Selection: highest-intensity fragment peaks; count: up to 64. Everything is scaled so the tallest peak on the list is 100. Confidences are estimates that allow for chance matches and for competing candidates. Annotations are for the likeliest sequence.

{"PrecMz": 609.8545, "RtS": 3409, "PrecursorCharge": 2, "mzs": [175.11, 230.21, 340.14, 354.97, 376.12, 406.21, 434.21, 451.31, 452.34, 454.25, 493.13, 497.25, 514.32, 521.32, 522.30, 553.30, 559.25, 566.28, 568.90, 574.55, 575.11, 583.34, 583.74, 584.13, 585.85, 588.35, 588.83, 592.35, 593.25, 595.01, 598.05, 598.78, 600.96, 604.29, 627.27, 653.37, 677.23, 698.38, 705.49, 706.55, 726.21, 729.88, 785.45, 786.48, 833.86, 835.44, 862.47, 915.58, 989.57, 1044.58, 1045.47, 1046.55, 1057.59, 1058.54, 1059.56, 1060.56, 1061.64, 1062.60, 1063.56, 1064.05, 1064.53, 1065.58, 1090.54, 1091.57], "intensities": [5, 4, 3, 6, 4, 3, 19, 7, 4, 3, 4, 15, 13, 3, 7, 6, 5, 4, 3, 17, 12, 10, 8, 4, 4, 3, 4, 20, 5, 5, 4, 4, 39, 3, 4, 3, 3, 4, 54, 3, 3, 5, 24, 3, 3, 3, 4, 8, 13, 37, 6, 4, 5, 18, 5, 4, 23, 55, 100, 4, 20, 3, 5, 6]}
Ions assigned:
y1 +R	175.11
y4 +PLE	514.32
y6 +AL	698.38
y7 +S	785.45
b1 +(tmtpro)-E	434.21
b2 +S	521.32
b3 +A	592.35
b4 +L	705.49
b6 +PL	915.58
b7 +E	1044.58
y4-NH3	497.25
a1	406.21
prec-H2O++	600.96
b3 isotope	593.25
b4 isotope	706.55
y7 isotope	786.48
b7 isotope	1045.47
Peptide matches:
1) (tmtpro)-ESALPLER 0.99
Formula: C47[13C]7H92N12[15N]2O17
Precursor error: +0.3 ppm
Cleavages seen: 6 of 7
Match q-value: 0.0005
Source protein: Hydrolase TatD (KY5_6937, A0A291QKI0)
Protein positions: 155-162
Taxon: Streptomyces formicae
Neutral mass: 1217.694 Da
Order taken from the database: P5-L6

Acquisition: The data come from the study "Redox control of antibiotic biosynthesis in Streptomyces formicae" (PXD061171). The sample originates from Streptomyces formicae. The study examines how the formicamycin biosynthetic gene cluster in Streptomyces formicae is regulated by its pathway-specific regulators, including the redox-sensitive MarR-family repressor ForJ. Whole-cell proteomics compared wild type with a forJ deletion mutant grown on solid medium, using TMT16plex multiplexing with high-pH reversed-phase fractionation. The sample: material: whole-cell biomass; medium: SFM agar; time: 5 days growth. The peptides come from proteins digested with trypsin. Peptides were fragmented with CID and the spectra were recorded on Orbitrap Eclipse. Fragment masses are of low resolution, good to about 0.5 m/z.